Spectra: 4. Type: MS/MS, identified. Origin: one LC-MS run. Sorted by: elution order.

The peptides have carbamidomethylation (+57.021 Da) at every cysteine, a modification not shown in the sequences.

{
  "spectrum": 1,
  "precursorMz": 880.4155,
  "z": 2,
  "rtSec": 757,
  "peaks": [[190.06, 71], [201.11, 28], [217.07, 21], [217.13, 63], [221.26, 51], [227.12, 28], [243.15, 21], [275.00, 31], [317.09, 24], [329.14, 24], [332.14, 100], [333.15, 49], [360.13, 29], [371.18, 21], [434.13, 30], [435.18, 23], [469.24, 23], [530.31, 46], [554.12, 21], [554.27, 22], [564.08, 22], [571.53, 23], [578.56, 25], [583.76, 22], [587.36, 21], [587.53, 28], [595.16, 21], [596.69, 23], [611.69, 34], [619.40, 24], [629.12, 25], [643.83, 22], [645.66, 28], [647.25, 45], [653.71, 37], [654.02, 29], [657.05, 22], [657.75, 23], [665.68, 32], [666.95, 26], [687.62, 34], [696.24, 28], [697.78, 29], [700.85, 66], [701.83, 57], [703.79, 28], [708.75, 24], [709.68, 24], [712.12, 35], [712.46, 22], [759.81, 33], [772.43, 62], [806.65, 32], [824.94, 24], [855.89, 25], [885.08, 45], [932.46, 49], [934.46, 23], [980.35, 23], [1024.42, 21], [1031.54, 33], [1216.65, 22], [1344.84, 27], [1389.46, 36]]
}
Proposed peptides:
1) AAGCPSGQVCEIQAGVR (prob. 90%)
Intensity explained: 20%
Fragment matches: 332.14 is a(4) | 700.85 is y(13)^2 | 772.43 is y(7) | 932.46 is y(8) | 530.31 is y(5) | 1031.54 is y(9) | 360.13 is b(4) | 643.83 is y(12)-17^2

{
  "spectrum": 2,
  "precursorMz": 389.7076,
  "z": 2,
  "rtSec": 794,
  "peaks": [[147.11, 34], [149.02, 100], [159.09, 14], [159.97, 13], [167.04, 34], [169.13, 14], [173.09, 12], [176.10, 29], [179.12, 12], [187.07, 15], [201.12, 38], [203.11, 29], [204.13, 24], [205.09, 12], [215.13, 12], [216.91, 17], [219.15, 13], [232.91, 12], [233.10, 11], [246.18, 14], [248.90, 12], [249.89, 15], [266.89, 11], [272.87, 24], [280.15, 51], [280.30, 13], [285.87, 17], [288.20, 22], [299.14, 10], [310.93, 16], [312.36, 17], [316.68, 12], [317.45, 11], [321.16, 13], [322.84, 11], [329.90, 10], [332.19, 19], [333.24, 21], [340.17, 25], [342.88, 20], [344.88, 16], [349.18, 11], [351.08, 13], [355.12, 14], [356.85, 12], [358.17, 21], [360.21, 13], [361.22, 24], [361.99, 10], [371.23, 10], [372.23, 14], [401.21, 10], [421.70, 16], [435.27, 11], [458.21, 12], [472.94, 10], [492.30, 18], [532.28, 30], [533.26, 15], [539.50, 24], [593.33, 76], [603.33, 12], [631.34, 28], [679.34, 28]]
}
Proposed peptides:
1) FVGDGGVK (prob. 90%)
Intensity explained: 13%
Fragment matches: 147.11 is y(1) | 532.28 is y(6) | 631.34 is y(7) | 533.26 is b(6) | 246.18 is y(2) | 219.15 is a(2) | 360.21 is y(4) | 458.21 is b(5)-18

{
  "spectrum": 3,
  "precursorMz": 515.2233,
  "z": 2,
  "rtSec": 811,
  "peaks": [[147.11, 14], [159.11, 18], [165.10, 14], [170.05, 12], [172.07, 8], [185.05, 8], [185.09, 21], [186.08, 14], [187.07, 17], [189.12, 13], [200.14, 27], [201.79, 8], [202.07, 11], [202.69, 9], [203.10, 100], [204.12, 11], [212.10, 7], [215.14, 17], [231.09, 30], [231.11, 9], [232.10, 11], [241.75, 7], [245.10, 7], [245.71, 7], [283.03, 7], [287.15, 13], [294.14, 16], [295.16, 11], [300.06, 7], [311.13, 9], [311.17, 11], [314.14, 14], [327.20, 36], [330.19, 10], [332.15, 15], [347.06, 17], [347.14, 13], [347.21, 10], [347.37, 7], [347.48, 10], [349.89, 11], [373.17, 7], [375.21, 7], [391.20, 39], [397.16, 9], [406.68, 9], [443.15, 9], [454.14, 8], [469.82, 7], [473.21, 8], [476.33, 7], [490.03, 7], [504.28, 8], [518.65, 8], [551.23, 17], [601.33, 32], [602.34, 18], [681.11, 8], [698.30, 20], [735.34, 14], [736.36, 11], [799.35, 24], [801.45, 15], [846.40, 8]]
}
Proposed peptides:
1) TETFCPM[+15.9949]K (prob. 98%)
Intensity explained: 37%
Fragment matches: 203.10 is a(2) | 391.20 is y(3) | 327.20 is y(3)-64 | 231.09 is b(2) | 799.35 is y(6) | 698.30 is y(5) | 551.23 is y(4) | 294.14 is y(2) | 332.15 is b(3) | 147.11 is y(1) | 735.34 is y(6)-64 | 314.14 is b(3)-18

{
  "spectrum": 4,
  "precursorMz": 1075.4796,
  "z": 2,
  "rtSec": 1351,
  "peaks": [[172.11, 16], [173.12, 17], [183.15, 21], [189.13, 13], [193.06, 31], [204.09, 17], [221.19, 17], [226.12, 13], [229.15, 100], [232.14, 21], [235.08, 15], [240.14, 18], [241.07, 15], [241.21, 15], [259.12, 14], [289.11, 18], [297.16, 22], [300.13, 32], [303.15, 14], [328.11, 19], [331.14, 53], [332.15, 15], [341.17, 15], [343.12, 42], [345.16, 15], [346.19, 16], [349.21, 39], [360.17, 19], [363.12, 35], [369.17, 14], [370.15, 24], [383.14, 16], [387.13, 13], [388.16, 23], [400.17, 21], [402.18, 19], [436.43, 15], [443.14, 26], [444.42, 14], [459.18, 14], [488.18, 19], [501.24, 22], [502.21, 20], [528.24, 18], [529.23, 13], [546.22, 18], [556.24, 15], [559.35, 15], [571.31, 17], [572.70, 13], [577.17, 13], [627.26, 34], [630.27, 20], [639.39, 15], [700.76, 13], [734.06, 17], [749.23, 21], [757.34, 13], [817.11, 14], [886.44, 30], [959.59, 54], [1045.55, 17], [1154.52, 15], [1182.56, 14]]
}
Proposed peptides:
1) AVCGLCGNFNGNPDDDLALK (prob. 90%)
Intensity explained: 15%
Fragment matches: 331.14 is b(3) | 886.44 is y(8) | 370.15 is b(4)-18 | 388.16 is b(4) | 501.24 is b(5) | 360.17 is a(4) | 1154.52 is y(11)-17 | 303.15 is a(3)

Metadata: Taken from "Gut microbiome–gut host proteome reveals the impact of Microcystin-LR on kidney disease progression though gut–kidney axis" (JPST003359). Sample details: treatment: no microcystin-LR. Enzyme: trypsin.